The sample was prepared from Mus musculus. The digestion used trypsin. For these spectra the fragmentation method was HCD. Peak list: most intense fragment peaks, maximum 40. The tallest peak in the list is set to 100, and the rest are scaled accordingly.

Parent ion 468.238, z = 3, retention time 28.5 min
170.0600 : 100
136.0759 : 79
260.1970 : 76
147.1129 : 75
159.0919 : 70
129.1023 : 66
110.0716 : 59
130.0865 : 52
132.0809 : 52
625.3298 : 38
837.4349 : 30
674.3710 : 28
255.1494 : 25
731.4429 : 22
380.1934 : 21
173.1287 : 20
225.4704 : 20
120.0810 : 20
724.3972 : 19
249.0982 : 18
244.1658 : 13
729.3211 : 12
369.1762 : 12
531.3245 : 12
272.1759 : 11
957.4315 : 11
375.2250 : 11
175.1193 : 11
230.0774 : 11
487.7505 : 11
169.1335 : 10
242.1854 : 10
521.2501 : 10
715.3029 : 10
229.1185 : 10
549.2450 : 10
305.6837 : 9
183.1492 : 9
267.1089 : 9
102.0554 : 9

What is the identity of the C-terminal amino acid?
Lysine [K].

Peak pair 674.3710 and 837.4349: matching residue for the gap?
The two peaks differ by 163.0639; this matches tyrosine (Y), residue mass 163.0633.

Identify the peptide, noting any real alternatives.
{"WIEHYGEIDIK": "firm, 99%"}

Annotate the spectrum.
  102.0554 Imm-E
  110.0716 Imm-H
  129.1023 y1-H2O
  130.0865 y1-NH3
  136.0759 Imm-Y
  147.1129 y1
  159.0919 Imm-W
  229.1185 int(ID)
  242.1854 y2-H2O
  249.0982 int(EH-H2O)
  260.1970 y2
  267.1089 int(EH)
  272.1759 a2
  375.2250 y3
  380.1934 int(IEH)
  487.7505 y8++
  674.3710 y6
  837.4349 y7